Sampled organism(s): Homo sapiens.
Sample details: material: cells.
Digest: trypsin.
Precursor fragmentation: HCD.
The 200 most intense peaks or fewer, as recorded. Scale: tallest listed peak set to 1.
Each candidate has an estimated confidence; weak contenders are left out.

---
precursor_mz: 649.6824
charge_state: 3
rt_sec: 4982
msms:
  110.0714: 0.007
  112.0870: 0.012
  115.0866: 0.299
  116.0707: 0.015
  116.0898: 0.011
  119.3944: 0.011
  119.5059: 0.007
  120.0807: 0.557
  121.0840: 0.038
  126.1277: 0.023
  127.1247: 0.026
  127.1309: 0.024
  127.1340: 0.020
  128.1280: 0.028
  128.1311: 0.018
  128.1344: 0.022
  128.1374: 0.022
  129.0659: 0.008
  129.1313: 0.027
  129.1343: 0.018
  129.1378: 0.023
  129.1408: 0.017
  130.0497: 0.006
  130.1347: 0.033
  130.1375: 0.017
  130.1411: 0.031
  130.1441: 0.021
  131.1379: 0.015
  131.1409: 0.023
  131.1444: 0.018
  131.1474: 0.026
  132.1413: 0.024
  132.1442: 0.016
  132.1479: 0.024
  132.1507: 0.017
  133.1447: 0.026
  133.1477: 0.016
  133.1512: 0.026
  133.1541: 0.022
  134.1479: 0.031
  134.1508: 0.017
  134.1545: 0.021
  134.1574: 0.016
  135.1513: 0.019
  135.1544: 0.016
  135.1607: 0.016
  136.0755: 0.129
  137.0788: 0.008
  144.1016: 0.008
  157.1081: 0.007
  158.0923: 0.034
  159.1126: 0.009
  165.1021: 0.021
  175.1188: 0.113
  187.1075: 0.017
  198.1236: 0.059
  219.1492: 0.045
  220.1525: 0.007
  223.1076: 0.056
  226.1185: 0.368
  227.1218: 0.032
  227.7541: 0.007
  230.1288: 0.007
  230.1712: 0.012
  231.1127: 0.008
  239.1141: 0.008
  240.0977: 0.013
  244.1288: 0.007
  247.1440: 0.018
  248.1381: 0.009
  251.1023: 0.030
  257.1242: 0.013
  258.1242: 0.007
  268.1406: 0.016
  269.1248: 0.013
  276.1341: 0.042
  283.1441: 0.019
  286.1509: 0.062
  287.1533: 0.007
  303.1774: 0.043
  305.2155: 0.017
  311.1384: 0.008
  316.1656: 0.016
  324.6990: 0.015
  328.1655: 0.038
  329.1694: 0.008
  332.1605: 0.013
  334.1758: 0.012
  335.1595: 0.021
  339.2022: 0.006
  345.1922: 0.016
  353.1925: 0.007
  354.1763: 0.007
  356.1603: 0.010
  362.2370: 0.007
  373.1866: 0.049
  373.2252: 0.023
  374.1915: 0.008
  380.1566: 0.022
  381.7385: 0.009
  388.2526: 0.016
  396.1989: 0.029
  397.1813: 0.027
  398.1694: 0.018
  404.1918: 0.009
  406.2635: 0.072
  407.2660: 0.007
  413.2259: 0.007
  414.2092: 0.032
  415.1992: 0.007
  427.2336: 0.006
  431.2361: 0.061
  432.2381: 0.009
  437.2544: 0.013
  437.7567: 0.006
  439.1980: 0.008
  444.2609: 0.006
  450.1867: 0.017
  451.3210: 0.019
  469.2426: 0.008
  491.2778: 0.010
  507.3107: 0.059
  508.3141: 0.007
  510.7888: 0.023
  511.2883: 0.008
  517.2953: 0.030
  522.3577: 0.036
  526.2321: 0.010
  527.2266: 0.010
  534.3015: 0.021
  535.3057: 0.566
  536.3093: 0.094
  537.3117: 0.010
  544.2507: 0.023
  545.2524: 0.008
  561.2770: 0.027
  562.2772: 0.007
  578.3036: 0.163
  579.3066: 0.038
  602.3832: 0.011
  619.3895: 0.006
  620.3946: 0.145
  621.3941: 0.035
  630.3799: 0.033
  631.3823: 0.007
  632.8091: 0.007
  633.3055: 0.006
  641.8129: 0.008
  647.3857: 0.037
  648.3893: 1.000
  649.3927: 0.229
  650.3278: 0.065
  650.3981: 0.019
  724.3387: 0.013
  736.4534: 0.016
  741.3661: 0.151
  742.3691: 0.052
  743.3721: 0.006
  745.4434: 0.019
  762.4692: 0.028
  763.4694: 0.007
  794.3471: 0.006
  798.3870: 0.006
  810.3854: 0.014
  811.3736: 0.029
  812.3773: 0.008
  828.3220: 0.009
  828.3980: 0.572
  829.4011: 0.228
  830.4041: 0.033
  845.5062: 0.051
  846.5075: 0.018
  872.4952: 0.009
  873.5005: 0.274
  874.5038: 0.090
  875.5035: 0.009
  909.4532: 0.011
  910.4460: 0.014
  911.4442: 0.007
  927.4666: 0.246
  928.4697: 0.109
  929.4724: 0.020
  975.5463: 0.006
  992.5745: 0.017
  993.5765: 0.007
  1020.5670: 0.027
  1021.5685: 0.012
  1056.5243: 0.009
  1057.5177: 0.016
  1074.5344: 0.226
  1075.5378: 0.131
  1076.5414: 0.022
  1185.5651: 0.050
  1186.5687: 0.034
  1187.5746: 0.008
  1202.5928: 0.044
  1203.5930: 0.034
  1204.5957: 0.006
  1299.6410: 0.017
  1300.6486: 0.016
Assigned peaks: y(1)+ +R at 175.1188; y(2)+ +Q at 303.1774; y(3)+ +Q at 431.2361; y(4)+ +F at 578.3036; y(5)+ +Y at 741.3661; y(6)+ +S at 828.3980; y(7)+ +V at 927.4666; y(8)+ +F at 1074.5344; y(9)+ +Q at 1202.5928; y(10)+ +P at 1299.6410; b(1)+ +(tmtpro)-T at 406.2635; b(2)+ +E at 535.3057; b(4)+ +LP at 745.4434; b(5)+ +Q at 873.5005; b(6)+ +F at 1020.5670; y(1)-H2O+ at 157.1081; y(1)-NH3+ at 158.0923; y(2)-NH3+ at 286.1509; y(3)-H2O+ at 413.2259; y(3)-NH3+ at 414.2092; y(4)-NH3+ at 561.2770; y(5)-NH3+ at 724.3387; y(6)-H2O+ at 810.3854; y(6)-NH3+ at 811.3736; y(7)-H2O+ at 909.4532; y(7)-NH3+ at 910.4460; y(8)-H2O+ at 1056.5243; y(8)-NH3+ at 1057.5177; y(9)-NH3+ at 1185.5651; y(10)-NH3++ at 641.8129; b(2)-H2O+ at 517.2953; b(3)-H2O+ at 630.3799; a(2)+ at 507.3107; a(3)+ at 620.3946; a(5)+ at 845.5062; a(6)+ at 992.5745; int VS-CO at 159.1126; int VS at 187.1075; int PQ-CO at 198.1236; int FV-CO at 219.1492; int SY-CO at 223.1076; int PQ at 226.1185; int FV at 247.1440; int QF-CO at 248.1381; int SY at 251.1023; int QQ at 257.1242; int QF at 276.1341; int YF-CO at 283.1441; int YF at 311.1384; int FVS-H2O at 316.1656; int FVS at 334.1758; int LPQ at 339.2022; int PQF at 373.1866; int SYF at 398.1694; int FQQ at 404.1918; int YFQ at 439.1980; int SYFQ at 526.2321; imm(R-NH3) at 112.0870; imm(F) at 120.0807; imm(Y) at 136.0755; intact tag at 305.2155; reporter ion at 126.1277; reporter ion at 127.1247; reporter ion at 127.1309; reporter ion at 127.1340; reporter ion at 128.1280; reporter ion at 128.1311; reporter ion at 128.1344; reporter ion at 128.1374; reporter ion at 129.1313; reporter ion at 129.1343; reporter ion at 129.1378; reporter ion at 129.1408; reporter ion at 130.1347; reporter ion at 130.1375; reporter ion at 130.1411; reporter ion at 130.1441; reporter ion at 131.1379; reporter ion at 131.1409; reporter ion at 131.1444; reporter ion at 131.1474; reporter ion at 132.1413; reporter ion at 132.1442; reporter ion at 132.1479; reporter ion at 132.1507; reporter ion at 133.1447; reporter ion at 133.1477; reporter ion at 133.1512; reporter ion at 133.1541; reporter ion at 134.1479; reporter ion at 134.1508; reporter ion at 134.1545; reporter ion at 134.1574; reporter ion at 135.1513; reporter ion at 135.1544; reporter ion at 135.1607; imm(F) isotope at 121.0840; imm(Y) isotope at 137.0788; int FV-CO isotope at 220.1525; int PQ isotope at 227.1218; y(2)-NH3+ isotope at 287.1533; int PQF isotope at 374.1915; b(1)+ isotope at 407.2660; y(3)+ isotope at 432.2381; a(2)+ isotope at 508.3141; b(2)+ isotope at 536.3093; b(2)+ 2nd isotope at 537.3117; y(4)-NH3+ isotope at 562.2772; y(4)+ isotope at 579.3066; a(3)+ isotope at 621.3941; b(3)-H2O+ isotope at 631.3823; y(5)+ isotope at 742.3691; y(5)+ 2nd isotope at 743.3721; y(6)-NH3+ isotope at 812.3773; y(6)+ isotope at 829.4011; y(6)+ 2nd isotope at 830.4041; a(5)+ isotope at 846.5075; b(5)+ isotope at 874.5038; b(5)+ 2nd isotope at 875.5035; y(7)-NH3+ isotope at 911.4442; y(7)+ isotope at 928.4697; y(7)+ 2nd isotope at 929.4724; a(6)+ isotope at 993.5765; b(6)+ isotope at 1021.5685; y(8)+ isotope at 1075.5378; y(8)+ 2nd isotope at 1076.5414; y(9)-NH3+ isotope at 1186.5687; y(9)-NH3+ 2nd isotope at 1187.5746; y(9)+ isotope at 1203.5930; y(9)+ 2nd isotope at 1204.5957; y(10)+ isotope at 1300.6486
Proposed peptide: (tmtpro)-TELPQFVSYFQQR
Confidence: almost certain, 99%
Elemental formula: C84[13C]7H136N20[15N]2O25 | Error: +1.6 ppm | Bonds covered: 12 of 12 | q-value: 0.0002 | Protein match: Tubulin--tyrosine ligase-like protein 12 (TTLL12, Q14166) | Protein's organism: Homo sapiens | Order taken from the database: none